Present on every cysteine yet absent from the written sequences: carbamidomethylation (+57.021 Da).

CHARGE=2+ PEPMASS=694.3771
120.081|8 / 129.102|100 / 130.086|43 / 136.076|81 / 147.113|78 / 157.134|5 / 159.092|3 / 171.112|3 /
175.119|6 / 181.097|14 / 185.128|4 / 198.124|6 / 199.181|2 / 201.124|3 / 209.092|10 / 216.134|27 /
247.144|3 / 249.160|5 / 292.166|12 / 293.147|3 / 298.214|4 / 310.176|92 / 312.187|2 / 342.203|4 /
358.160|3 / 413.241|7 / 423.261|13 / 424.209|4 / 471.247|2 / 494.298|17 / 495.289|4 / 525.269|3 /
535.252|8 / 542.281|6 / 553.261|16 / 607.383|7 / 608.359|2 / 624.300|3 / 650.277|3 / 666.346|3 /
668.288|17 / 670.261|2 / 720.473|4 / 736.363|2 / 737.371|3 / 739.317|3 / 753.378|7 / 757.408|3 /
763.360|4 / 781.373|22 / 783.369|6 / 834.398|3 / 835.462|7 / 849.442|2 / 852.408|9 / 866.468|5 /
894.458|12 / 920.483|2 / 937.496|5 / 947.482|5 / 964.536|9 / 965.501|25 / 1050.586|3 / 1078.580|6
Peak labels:
- 147.113: y1 +K
- 310.176: y2 +Y
- 423.261: y3 +I
- 494.298: y4 +A
- 607.383: y5 +I
- 720.473: y6 +I
- 964.536: y8 +ED
- 209.092: b2 +[-17.0265]-QP
- 553.261: b5 +SKE
- 668.288: b6 +D
- 781.373: b7 +I
- 894.458: b8 +I
- 965.501: b9 +A
- 1078.580: b10 +I
- 129.102: y1-H2O
- 130.086: y1-NH3
- 292.166: y2-H2O
- 293.147: y2-NH3
- 535.252: b5-H2O
- 650.277: b6-H2O
- 763.360: b7-H2O
- 947.482: b9-H2O
- 181.097: a2
- 525.269: a5
- 753.378: a7
- 866.468: a8
- 937.496: a9
- 1050.586: a10
- 157.134: IA-CO internal
- 185.128: IA internal
- 198.124: SK-H2O internal
- 216.134: SK internal
- 298.214: IIA internal
- 342.203: DII internal
- 358.160: EDI internal
- 413.241: DIIA internal
- 471.247: EDII internal
- 136.076: imm(Y)
Likeliest peptide: [-17.0265]-QPSKEDIIAIYK (very strong, 99%)
Modified residues: cyclisation to pyroglutamate on the N-terminus
Molecular formula: C64H102N14O20
Monoisotopic mass: 1386.7395 Da
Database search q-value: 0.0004
Order not shown by the fragments: Q1-P2, S3-K4

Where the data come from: The protease used was trypsin. MS2 spectra: HCD, acquired on Q Exactive HF.